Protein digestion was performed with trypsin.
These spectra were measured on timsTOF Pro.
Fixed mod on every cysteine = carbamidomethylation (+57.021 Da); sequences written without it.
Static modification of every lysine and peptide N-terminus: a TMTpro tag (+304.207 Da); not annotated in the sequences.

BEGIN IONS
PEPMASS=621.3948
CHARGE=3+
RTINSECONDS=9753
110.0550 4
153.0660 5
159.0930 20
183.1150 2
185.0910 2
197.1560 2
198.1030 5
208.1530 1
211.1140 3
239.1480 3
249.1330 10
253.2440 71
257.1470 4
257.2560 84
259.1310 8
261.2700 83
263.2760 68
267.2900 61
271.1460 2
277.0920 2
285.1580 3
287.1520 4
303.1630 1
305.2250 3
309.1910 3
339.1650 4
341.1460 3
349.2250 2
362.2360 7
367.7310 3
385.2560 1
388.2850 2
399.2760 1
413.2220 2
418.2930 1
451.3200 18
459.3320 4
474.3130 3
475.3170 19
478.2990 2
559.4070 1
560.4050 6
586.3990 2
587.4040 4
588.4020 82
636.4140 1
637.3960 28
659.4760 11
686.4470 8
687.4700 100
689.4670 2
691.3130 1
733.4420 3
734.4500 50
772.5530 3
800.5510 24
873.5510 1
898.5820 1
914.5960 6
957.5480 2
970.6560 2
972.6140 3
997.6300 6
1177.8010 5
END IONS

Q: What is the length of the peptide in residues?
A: It contains 11 residues.

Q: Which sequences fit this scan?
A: GLLVINTLPWK - 0.99

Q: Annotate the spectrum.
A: 451.3200 is y1+; 637.3960 is y2+; 734.4500 is y3+; 367.7310 is y3++; 362.2360 is b1+; 475.3170 is b2+; 588.4020 is b3+; 687.4700 is b4+; 800.5510 is b5+; 914.5960 is b6+; 997.6300 is b7-H2O+; 560.4050 is a3+; 659.4760 is a4+; 159.0930 is Imm-W

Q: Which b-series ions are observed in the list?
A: b1, b2, b3, b4, b5 and b6.

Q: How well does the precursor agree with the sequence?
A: Taking 621.3968 as the calculated m/z, the error equals -3.3 ppm.

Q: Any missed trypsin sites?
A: None were missed.